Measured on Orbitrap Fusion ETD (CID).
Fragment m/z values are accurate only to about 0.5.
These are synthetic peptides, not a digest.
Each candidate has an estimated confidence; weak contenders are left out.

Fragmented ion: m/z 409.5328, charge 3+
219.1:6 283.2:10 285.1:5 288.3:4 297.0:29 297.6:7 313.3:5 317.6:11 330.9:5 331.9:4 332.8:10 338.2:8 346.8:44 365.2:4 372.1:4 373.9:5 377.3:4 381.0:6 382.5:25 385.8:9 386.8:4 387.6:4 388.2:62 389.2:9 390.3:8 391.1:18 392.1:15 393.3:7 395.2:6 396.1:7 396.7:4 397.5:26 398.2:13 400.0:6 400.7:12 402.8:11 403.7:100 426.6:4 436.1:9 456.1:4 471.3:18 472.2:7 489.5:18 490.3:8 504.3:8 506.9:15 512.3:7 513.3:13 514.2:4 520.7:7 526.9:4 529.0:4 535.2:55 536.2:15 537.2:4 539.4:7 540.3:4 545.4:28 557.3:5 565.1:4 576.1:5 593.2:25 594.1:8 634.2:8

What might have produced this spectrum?
HFGNHVVM[Oxidation]NR
How sure: 99%

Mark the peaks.
b2 = 285.1, b5^2 = 297.0, y5^2 = 317.6, b6^2 = 346.8, prec-H2O^3 = 403.7, y3 = 436.1, b4 = 456.1, y4 = 535.2, y4 13C = 536.2, y9^2 = 545.4, b5 = 593.2, b5 13C = 594.1, y5 = 634.2